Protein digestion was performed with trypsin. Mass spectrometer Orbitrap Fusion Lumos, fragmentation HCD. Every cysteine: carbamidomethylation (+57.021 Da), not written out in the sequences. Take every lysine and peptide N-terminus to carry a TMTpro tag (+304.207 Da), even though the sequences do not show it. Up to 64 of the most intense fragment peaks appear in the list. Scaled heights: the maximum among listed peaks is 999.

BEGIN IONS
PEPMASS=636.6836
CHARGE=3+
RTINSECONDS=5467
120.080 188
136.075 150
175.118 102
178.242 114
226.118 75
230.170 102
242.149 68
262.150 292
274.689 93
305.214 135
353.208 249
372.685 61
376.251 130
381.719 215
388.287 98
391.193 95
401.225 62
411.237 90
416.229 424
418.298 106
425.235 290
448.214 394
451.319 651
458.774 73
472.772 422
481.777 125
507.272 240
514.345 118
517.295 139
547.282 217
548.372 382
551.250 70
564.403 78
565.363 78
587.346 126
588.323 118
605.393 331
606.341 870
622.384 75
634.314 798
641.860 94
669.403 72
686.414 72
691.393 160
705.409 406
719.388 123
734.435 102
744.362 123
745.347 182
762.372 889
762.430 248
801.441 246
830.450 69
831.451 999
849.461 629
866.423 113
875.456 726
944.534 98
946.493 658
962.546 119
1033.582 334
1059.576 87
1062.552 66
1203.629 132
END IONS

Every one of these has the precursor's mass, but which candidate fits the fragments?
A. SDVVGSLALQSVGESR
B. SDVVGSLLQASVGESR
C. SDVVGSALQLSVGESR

A (SDVVGSLALQSVGESR). In terms of matched b and y ions, the counts are 18 for A, 15 for B and 15 for C.

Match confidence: 0.99
Marked peaks: b6-H2O (831.451), y7 (762.372), b3 (606.341), y6 (634.314), y8 (875.456), y9 (946.493), b6 (849.461), b4 (705.409), y4 (448.214), b8 (1033.582), y2 (262.150), b5 (762.430), b2 (507.272), y5 (547.282), y7-NH3 (745.347), whole tag (305.214), y12 (1203.629), y7-H2O (744.362), b7 (962.546), a5 (734.435), y1 (175.118), b7-H2O (944.534), y3 (391.193), y10 (1059.576), internal LQ (242.149), y7-H2O²⁺ (372.685)